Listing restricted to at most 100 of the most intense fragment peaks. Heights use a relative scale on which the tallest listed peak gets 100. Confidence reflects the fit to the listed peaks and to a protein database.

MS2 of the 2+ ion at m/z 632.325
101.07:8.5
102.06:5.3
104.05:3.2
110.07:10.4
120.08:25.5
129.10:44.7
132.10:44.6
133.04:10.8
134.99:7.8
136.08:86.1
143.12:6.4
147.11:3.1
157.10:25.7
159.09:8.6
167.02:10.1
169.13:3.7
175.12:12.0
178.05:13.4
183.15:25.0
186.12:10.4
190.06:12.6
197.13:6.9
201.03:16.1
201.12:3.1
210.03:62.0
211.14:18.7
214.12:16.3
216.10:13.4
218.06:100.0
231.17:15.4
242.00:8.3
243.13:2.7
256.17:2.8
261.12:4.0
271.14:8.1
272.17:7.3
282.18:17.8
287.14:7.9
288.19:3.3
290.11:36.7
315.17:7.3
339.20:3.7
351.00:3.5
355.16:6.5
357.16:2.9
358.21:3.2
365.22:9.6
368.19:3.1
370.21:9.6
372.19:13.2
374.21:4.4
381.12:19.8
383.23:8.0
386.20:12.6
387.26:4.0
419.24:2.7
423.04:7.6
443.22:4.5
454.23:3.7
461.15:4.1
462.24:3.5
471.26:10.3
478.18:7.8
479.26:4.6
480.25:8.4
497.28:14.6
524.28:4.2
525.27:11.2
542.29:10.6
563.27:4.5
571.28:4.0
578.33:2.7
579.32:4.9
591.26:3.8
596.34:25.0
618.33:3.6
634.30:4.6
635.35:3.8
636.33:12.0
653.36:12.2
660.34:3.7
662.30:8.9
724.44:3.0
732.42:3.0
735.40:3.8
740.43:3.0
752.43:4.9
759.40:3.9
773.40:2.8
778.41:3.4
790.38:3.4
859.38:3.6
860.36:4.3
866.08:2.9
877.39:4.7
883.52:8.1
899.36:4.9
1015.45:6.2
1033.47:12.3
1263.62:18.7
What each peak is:
* 132.10 = y1 +L
* 231.17 = y2 +V
* 288.19 = y3 +G
* 387.26 = y4 +V
* 883.52 = y9
* 218.06 = b2 +GC(cam)
* 381.12 = b3 +Y
* 478.18 = b4 +P
* 591.26 = b5 +I
* 662.30 = b6 +A
* 877.39 = b8 +TN
* 1033.47 = b10 +VG
* 859.38 = b8-H2O
* 860.36 = b8-NH3
* 1015.45 = b10-H2O
* 190.06 = a2
* 563.27 = a5
* 634.30 = a6
* 256.17 = int VGV
* 271.14 = int NVG
* 282.18 = int PIA
* 287.14 = int ATN
* 315.17 = int TNV
* 370.21 = int NVGV
* 372.19 = int TNVG
* 374.21 = int YPI
* 383.23 = int PIAT
* 386.20 = int ATNV
* 497.28 = int PIATN
* 596.34 = int PIATNV
* 133.04 = imm. C(cam)
* 136.08 = imm. Y
Hits:
* GC(cam)YPIATNVGVL (very strong, 99%)
Chemical formula: C56H90N14O17S
Calculated monoisotopic mass: 1262.6329 Da
Share of listed intensity explained: 44%
Measured neutral mass: 1262.635 Da
Termini: one end was not made by the enzyme
Order taken from the database: G1-C2, T7-N8

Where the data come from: The sample was obtained from Acanthamoeba castellanii str. Neff. The sample: strain: Neff; material: purified mature cyst walls. Proteins were digested with trypsin.